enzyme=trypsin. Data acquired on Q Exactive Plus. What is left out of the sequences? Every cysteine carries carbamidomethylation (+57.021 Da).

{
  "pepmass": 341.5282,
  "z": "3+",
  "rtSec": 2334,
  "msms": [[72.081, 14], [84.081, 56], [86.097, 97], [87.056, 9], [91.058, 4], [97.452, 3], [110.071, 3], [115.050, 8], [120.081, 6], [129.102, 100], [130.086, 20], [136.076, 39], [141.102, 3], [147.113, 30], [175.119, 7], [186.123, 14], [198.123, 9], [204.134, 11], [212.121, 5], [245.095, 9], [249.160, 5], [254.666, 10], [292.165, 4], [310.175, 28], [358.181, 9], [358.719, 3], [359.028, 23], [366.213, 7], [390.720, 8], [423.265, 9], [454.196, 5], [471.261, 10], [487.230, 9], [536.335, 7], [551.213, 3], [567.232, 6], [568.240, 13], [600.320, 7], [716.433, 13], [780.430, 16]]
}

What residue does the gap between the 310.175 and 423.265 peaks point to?
It works out to 113.090, which fits leucine or isoleucine (L/I) (residue mass 113.084).

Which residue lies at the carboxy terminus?
Lysine, i.e. K.

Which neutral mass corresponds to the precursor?
1021.563 Da = 3 × (m/z − 1.00728).

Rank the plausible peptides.
GGKPM(ox)IIYK [highly likely, 95%]

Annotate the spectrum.
immonium K-NH3 (84.081), immonium L/I (86.097), a2 (87.056), b2 (115.050), y1-H2O (129.102), y1-NH3 (130.086), immonium Y (136.076), y1 (147.113), internal GK (186.123), internal PM(ox) (245.095), y2-H2O (292.165), y2 (310.175), internal PM(ox)I (358.181), y6-CH4SO++ (358.719), y6++ (390.720), y3 (423.265), internal PM(ox)II (471.261), b5 (487.230), y4 (536.335), b6 (600.320), y6-CH4SO (716.433), y6 (780.430)

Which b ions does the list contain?
b2, b5 and b6.